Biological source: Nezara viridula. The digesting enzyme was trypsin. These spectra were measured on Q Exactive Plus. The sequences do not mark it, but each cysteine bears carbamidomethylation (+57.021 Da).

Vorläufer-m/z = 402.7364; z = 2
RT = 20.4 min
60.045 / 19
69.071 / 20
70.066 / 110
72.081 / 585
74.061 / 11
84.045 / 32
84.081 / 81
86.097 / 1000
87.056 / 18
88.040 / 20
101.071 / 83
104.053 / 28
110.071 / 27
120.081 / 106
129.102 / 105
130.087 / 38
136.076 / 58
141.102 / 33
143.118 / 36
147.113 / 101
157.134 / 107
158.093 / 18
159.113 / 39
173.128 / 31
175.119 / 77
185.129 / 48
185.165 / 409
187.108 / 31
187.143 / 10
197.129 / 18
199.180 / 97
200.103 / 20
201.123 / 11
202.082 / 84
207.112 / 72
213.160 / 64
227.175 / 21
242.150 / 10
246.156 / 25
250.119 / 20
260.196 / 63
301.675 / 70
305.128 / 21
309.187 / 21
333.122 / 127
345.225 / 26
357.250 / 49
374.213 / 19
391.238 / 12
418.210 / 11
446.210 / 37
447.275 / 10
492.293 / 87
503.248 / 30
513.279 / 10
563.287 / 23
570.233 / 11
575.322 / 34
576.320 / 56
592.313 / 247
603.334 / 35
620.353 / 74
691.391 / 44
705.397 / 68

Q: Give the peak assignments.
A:
- 147.113: y1 +K
- 260.196: y2 +I
- 391.238: y3 +M
- 592.313: y5 +SN
- 705.397: y6 +I
- 213.160: b2 +VI
- 129.102: y1-H2O
- 130.087: y1-NH3
- 374.213: y3-NH3
- 185.165: a2
- 173.128: int IS-CO
- 201.123: int IS
- 202.082: int SN
- 333.122: int SNM
- 446.210: int ISNM
- 60.045: imm. S
- 72.081: imm. V
- 84.081: imm. K-NH3
- 86.097: imm. L/I
- 87.056: imm. N
- 104.053: imm. M

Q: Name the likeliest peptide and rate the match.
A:
#1 VISNMIK	probable, 95%